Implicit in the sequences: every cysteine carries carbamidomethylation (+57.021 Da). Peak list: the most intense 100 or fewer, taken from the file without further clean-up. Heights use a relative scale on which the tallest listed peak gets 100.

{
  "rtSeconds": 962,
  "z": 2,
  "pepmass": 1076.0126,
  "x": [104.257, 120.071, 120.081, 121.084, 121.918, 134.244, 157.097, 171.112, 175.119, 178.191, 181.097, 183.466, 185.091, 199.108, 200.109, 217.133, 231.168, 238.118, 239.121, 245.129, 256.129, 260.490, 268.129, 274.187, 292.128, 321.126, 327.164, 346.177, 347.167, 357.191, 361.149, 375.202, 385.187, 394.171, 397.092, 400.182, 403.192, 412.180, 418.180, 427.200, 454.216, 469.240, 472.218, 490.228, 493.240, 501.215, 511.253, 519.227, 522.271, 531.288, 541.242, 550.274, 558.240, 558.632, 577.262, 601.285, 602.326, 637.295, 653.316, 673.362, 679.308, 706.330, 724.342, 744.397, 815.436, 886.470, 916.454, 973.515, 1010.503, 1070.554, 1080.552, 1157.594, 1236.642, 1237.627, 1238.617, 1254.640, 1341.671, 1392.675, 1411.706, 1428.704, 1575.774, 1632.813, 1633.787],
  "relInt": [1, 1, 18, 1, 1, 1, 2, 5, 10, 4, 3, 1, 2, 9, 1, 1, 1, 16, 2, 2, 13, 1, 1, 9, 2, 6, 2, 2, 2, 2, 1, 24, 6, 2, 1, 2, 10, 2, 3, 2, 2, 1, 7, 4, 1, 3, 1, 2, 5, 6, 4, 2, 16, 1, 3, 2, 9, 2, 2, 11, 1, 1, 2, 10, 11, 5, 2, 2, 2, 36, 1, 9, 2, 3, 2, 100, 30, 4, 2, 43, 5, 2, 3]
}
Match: [Acetyl]-MFPTGFSSPSPSAAAAAQEVR
Confidence: 99%
Mods: acetylation on the N-terminus
Molecular formula: C94H143N25O31S
Calculated mass: 2150.0103 Da
Precursor mass error: +0.2 ppm
Share of listed intensity explained: 79%
Explained peaks: imm. F 120.081, imm. F 13C 121.084, SP-CO internal 157.097, PT-CO internal 171.112, y1 175.119, PT-H2O internal 181.097, SP internal 185.091, PT internal 199.108, PT internal 13C 200.109, FP-CO internal 217.133, PTG-H2O internal 238.118, PTG-H2O internal 13C 239.121, FP internal 245.129, PTG internal 256.129, y2 274.187, GFS internal 292.128, b2 321.126, PSAA internal 327.164, FPT internal 346.177, AAQE internal 400.182, b3 418.180, PSAAAA internal 469.240, PTGFS internal 490.228, b4-H2O 501.215, PSPSAA internal 511.253, b4 519.227, y4 531.288, b5-H2O 558.240, PTGFSS internal 577.262, y5 602.326, y6 673.362, y7 744.397, y8 815.436, y9 886.470, y10 973.515, y11 1070.554, y12 1157.594, y13-H2O 1236.642, y13-NH3 1237.627, y13 1254.640, y14 1341.671, y15 1428.704, y16 1575.774

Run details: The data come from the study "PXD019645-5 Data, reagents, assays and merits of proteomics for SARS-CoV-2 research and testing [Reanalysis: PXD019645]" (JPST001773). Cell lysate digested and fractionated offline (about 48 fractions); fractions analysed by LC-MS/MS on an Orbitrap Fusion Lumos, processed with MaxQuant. Proteins were digested with trypsin. Tandem mass spectra were obtained on Orbitrap Fusion Lumos.